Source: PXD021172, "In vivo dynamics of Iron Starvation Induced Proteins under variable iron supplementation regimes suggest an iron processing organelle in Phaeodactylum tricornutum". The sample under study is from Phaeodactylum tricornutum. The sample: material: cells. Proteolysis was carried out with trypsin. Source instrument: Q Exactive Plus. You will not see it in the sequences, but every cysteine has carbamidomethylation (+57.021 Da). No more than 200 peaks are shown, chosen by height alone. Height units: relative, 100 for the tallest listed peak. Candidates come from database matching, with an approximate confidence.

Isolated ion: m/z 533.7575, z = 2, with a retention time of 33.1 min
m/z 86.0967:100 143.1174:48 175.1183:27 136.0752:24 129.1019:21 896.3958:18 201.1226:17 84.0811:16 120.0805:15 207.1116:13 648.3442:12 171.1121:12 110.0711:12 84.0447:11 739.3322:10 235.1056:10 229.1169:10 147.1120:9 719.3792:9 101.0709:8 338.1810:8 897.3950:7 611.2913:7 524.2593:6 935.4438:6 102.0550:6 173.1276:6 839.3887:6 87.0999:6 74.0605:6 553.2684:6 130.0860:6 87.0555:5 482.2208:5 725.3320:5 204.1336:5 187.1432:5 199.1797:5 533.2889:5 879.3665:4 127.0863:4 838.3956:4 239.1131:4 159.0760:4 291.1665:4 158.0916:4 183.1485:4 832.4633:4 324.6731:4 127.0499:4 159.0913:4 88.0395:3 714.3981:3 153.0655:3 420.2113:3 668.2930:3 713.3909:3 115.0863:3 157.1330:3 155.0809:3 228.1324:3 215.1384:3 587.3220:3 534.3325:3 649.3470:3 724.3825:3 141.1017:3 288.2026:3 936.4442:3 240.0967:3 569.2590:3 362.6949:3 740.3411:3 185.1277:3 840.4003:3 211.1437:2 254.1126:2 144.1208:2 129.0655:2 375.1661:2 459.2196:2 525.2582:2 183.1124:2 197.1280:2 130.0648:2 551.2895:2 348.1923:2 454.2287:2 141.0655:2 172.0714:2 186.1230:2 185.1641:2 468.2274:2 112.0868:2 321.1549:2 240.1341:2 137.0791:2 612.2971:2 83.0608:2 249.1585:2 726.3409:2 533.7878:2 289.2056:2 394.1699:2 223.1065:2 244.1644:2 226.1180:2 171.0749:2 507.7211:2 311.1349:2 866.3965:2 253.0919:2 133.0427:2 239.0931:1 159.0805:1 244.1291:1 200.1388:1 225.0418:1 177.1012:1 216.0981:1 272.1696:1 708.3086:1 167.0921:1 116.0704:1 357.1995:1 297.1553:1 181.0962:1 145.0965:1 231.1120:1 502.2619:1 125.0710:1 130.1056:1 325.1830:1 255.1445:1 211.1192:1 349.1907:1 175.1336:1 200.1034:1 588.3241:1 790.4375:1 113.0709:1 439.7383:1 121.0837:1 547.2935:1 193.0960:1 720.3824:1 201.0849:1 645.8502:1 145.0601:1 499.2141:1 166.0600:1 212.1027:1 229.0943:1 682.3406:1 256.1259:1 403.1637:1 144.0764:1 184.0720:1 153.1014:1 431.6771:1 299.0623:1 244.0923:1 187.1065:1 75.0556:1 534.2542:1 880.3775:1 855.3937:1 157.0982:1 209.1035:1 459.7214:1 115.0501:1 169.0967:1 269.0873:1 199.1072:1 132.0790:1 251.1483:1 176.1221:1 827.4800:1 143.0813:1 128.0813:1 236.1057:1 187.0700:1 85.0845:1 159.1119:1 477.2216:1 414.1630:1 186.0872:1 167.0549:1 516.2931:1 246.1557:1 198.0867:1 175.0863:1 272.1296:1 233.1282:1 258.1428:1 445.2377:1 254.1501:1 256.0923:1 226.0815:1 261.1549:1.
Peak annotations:
  175.1183 y1 +R
  338.1810 y2 +Y
  524.2593 y3 +W
  611.2913 y4 +S
  725.3320 y5 +N
  896.3958 y7 +GN
  171.1121 b2 +GL
  228.1324 b3 +G
  158.0916 y1-NH3
  321.1549 y2-NH3
  708.3086 y5-NH3
  879.3665 y7-NH3
  153.1014 b2-H2O
  143.1174 a2
  200.1388 a3
  144.0764 int(GN-CO)
  172.0714 int(GN)
  229.0943 int(NN)
  86.0967 immonium L/I
  87.0555 immonium N
  112.0868 immonium R-NH3
  136.0752 immonium Y
  159.0913 immonium W
  87.0999 immonium L/I isotope
  137.0791 immonium Y isotope
  144.1208 a2 isotope
  176.1221 y1 isotope
  525.2582 y3 isotope
  612.2971 y4 isotope
  726.3409 y5 isotope
  880.3775 y7-NH3 isotope
  897.3950 y7 isotope
Sequences that fit:
* GLGNNSWYR (confidence 0.99)
Mods: none | Formula: C47H67N15O14 | Precursor mass error: +1.2 ppm | Matched intensity: 40% | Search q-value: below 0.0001 | Measured neutral mass: 1065.500 Da | Residues whose order the peaks leave open: G1-L2